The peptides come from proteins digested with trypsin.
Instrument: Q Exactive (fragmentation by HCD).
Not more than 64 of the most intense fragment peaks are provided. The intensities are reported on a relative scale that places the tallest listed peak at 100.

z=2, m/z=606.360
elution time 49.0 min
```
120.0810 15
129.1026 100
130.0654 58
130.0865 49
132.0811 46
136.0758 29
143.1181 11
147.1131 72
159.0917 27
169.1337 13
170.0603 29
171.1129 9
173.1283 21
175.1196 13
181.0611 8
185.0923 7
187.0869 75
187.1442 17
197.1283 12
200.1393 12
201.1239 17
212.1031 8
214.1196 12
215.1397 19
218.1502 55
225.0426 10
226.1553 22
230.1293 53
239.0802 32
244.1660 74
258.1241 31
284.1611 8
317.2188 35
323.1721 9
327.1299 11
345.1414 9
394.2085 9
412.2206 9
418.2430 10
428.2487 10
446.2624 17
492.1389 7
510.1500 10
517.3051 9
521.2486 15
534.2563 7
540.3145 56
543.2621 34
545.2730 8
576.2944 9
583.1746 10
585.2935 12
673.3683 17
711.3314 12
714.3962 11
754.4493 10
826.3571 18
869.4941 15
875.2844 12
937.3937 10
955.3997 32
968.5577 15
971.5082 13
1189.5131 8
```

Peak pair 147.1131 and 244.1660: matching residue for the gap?
The separation is 97.0529, consistent with proline (P) at residue mass 97.0528.

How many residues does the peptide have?
Number of residues: 11.

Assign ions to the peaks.
147.11 y1 +K
244.17 y2 +P
226.16 b2 +KP
673.37 b6
869.49 b8 +PV
968.56 b9 +V
129.10 y1-H2O
130.09 y1-NH3
120.08 Imm-F

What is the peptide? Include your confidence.
KPSFNVPVVPK, very strong

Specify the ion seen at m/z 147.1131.
The annotation at m/z 147.1131 is y1, which stands for the last residue (K), charge 1+.

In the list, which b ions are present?
b2, b6, b8 and b9.

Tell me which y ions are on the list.
y1 and y2.